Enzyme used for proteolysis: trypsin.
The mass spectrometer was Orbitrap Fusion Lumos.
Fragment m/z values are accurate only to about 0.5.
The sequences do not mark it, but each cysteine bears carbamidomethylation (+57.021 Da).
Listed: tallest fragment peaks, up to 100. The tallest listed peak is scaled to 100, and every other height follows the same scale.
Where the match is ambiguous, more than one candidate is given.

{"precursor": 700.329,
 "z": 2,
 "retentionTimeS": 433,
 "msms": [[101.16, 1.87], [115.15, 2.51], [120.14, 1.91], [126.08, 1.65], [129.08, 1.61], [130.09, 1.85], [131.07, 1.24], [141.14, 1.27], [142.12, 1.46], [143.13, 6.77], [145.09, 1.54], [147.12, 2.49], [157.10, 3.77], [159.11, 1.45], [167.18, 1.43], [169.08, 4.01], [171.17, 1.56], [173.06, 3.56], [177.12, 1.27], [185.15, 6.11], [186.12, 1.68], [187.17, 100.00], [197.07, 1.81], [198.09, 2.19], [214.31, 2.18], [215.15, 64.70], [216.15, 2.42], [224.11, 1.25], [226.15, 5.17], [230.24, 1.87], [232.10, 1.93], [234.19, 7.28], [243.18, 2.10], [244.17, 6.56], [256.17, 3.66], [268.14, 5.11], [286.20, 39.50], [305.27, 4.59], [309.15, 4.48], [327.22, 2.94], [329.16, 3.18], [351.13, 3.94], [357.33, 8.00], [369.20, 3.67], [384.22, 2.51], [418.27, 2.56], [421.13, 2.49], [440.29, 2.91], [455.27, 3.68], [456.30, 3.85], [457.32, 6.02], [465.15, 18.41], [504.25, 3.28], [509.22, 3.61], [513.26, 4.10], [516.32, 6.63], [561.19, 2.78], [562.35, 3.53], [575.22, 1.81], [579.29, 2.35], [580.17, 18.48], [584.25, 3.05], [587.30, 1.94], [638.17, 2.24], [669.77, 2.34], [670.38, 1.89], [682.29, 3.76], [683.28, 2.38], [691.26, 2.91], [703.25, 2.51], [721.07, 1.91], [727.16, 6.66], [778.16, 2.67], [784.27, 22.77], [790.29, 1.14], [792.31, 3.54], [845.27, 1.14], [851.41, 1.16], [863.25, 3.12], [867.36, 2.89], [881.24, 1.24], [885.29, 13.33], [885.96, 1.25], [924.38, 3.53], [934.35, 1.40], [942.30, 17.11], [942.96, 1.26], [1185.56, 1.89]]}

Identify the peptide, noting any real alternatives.
1. TLAATGTGFDCASK (prob. 99%)

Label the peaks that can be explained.
147.12 (y(1)), 234.19 (y(2)), 305.27 (y(3)), 465.15 (y(4)), 580.17 (y(5)), 727.16 (y(6)), 784.27 (y(7)), 885.29 (y(8)), 942.30 (y(9)), 215.15 (b(2)), 286.20 (b(3)), 357.33 (b(4)), 867.36 (y(8)-18), 924.38 (y(9)-18), 268.14 (b(3)-18), 440.29 (b(5)-18), 187.17 (a(2)), 329.16 (a(4))

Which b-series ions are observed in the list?
b2, b3 and b4.

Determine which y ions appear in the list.
y1, y2, y3, y4, y5, y6, y7, y8 and y9.

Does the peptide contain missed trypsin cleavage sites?
No, none.

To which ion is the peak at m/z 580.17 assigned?
The ion observed at m/z 580.17 is y(5). It represents the last 5 residues (DCASK), charge 1+.